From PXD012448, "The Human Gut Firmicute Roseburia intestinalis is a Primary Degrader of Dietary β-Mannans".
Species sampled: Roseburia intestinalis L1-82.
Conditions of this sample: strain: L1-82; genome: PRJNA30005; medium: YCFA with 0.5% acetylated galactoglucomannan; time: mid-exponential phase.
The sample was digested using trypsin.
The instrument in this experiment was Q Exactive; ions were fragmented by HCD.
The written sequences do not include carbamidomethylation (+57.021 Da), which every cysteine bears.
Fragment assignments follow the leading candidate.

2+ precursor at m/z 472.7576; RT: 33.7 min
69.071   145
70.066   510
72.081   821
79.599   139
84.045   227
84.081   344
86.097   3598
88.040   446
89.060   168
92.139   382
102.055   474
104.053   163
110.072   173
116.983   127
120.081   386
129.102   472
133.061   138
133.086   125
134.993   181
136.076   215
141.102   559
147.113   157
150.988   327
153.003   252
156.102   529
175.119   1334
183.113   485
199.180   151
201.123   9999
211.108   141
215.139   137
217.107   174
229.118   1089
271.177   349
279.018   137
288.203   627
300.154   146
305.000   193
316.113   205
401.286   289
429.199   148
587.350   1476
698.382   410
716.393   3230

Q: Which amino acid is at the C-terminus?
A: Arginine, i.e. R.

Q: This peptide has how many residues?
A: The peptide is 8 residues long.

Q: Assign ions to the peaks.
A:
Imm-E-H2O	84.045
Imm-L/I	86.097
a1	88.040
Imm-E	102.055
y1	175.119
a2	201.123
b2-H2O	211.108
b2	229.118
y2-NH3	271.177
y2	288.203
int(DAL)	300.154
int(EDA)	316.113
y3	401.286
int(IEDA)	429.199
y5	587.350
y6-H2O	698.382
y6	716.393

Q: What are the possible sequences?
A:
1. DIEDALIR (prob. 0.98)

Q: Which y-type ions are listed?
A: y1, y2, y3, y5 and y6.